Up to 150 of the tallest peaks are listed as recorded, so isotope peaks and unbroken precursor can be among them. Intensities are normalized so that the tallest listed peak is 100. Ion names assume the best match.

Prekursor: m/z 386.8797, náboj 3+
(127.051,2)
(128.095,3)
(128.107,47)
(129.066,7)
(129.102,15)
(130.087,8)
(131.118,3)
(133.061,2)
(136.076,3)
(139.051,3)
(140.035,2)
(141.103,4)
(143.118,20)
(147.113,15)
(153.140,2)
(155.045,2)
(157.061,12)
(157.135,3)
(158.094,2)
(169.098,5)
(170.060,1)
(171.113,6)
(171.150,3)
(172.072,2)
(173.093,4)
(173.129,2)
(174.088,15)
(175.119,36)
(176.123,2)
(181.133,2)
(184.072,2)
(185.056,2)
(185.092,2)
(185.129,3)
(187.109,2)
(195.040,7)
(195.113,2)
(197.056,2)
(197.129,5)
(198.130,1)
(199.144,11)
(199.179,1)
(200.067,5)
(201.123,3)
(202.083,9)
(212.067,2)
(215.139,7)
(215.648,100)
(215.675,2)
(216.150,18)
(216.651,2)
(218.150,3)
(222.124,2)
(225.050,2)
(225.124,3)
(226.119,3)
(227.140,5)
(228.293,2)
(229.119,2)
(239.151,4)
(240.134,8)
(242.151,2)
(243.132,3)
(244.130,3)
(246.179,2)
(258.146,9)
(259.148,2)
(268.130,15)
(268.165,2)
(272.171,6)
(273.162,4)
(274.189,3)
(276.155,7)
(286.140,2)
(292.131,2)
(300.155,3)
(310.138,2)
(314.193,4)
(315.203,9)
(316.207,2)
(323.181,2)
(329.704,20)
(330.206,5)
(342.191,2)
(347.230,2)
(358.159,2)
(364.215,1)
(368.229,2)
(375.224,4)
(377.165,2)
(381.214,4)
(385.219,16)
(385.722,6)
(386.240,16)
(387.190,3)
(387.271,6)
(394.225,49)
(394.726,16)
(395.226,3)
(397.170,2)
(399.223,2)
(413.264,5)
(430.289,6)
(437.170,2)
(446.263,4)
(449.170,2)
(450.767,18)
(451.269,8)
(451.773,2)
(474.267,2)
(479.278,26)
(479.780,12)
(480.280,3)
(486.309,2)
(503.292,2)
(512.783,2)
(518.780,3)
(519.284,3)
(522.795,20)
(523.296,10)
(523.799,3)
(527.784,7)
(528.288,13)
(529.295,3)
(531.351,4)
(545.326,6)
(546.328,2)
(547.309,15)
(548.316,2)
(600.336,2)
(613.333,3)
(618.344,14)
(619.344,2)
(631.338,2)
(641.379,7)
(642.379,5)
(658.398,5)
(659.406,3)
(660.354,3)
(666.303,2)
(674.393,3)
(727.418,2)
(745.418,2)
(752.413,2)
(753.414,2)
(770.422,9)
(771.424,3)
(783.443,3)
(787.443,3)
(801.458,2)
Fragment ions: int. GI-CO at 143.118 | y1-NH3+ at 158.094 | int. GI at 171.113 | a2+ at 174.088 | y1+ at 175.119 | y1+ isotope at 176.123 | b2-H2O+ at 184.072 | b2-NH3+ at 185.056 | int. LD-CO at 201.123 | b2+ at 202.083 | int. IE-CO at 215.139 | y3++ at 215.648 | y3++ isotope at 216.150 | y3++ 2nd isotope at 216.651 | int. IE-H2O at 225.124 | int. LD at 229.119 | int. SGI-H2O at 240.134 | int. IE at 243.132 | int. SGI at 258.146 | int. SGI isotope at 259.148 | y4++ at 273.162 | int. GIE at 300.155 | y2-NH3+ at 314.193 | y5++ at 329.704 | y5++ isotope at 330.206 | int. ELD at 358.159 | y6-H2O++ at 385.219 | y6-H2O++ isotope at 385.722 | int. SGIE at 387.190 | y6++ at 394.225 | y6++ isotope at 394.726 | y6++ 2nd isotope at 395.226 | y3-NH3+ at 413.264 | y3+ at 430.289 | y7++ at 450.767 | y7++ isotope at 451.269 | y7++ 2nd isotope at 451.773 | y8++ at 479.278 | y8++ isotope at 479.780 | y8++ 2nd isotope at 480.280 | y9++ at 522.795 | y9++ isotope at 523.296 | y9++ 2nd isotope at 523.799 | y4-NH3+ at 528.288 | y4-NH3+ isotope at 529.295 | y5-NH3+ at 641.379 | y5-NH3+ isotope at 642.379 | y5+ at 658.398 | y5+ isotope at 659.406 | y6-NH3+ at 770.422 | y6-NH3+ isotope at 771.424 | y6+ at 787.443
Top hit: NSGIELDVRR 99%
Elemental formula: C47H83N17O17 | Monoisotopic mass: 1157.6153 Da | Error: +1.7 ppm | Intensity explained: 57% | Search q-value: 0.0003 | Neutral mass: 1157.617 Da

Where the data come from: The sample was taken from Bombyx mori. The peptides result from digestion with trypsin. Run on Orbitrap Exploris 480, fragmented with HCD.